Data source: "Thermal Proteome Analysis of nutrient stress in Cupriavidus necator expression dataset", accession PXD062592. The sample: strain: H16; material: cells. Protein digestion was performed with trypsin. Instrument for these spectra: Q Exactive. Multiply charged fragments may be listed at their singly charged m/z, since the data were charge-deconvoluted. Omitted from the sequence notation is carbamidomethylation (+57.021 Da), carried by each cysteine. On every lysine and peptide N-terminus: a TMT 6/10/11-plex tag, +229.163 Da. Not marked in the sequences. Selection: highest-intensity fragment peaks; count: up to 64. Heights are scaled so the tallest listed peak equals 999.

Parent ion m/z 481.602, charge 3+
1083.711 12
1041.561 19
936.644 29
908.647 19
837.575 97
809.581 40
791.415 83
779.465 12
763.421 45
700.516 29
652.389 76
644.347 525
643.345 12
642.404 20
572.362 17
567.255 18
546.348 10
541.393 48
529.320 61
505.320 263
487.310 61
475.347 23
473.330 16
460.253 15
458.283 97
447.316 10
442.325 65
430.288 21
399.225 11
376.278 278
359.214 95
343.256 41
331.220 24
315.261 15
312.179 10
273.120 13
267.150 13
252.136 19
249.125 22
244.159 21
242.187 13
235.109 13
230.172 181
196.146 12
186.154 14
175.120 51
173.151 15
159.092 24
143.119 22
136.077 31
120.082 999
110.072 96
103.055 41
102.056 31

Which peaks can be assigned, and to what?
376.278  y1 +K
505.320  y2 +E
652.389  y3 +F
359.214  b1 +E
458.283  b2 +V
529.320  b3 +A
644.347  b4 +D
791.415  b5 +F
487.310  y2-H2O
244.159  y2-H2O^2
331.220  a1
430.288  a2
763.421  a5
102.056  imm. E
120.082  imm. F
230.172  cleaved tag

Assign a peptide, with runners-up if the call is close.
EVADFFEK (99%)

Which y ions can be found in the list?
y1, y2 and y3.

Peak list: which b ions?
b1, b2, b3, b4 and b5.

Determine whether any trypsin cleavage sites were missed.
Missed cleavages: none.